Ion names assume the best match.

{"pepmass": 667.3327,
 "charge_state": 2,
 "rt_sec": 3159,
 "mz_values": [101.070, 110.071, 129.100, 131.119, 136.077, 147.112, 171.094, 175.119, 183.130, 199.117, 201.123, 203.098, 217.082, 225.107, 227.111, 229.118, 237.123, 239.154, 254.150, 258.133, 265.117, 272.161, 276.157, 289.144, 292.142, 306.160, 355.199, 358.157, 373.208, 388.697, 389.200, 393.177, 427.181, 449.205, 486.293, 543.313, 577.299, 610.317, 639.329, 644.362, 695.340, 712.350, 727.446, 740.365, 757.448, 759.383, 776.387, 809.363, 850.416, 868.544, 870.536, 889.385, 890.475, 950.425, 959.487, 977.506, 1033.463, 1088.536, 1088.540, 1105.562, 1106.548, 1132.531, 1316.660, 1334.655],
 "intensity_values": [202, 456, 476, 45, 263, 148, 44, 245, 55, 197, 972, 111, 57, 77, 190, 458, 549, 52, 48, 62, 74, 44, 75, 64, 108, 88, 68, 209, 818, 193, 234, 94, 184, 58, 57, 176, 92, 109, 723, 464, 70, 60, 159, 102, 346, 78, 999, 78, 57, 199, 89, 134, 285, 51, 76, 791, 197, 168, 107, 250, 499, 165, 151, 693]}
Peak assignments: 110.07 immonium H | 175.12 y1 | 201.12 a2 | 229.12 b2 | 306.16 y2 | 358.16 b3 | 388.70 y6(2+) | 427.18 b4-H2O | 639.33 y5 | 695.34 b6 | 776.39 y6
Call: DLESLHSFVMR
Confidence: 0.99
Precursor mass error: +0.9 ppm
Intensity explained: 32%
Observed mass: 1332.651 Da

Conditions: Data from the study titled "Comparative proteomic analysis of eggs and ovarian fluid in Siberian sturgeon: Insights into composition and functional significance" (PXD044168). The origin of the sample is Acipenser baerii. Comparative proteomic study of eggs and ovarian fluid collected from the same five hormonally stimulated Siberian sturgeon females in the spawning season. The aim was to characterise the protein composition of both materials and identify differentially abundant proteins and their functions. Protease used: trypsin. Acquisition instrument: Orbitrap Exploris 480.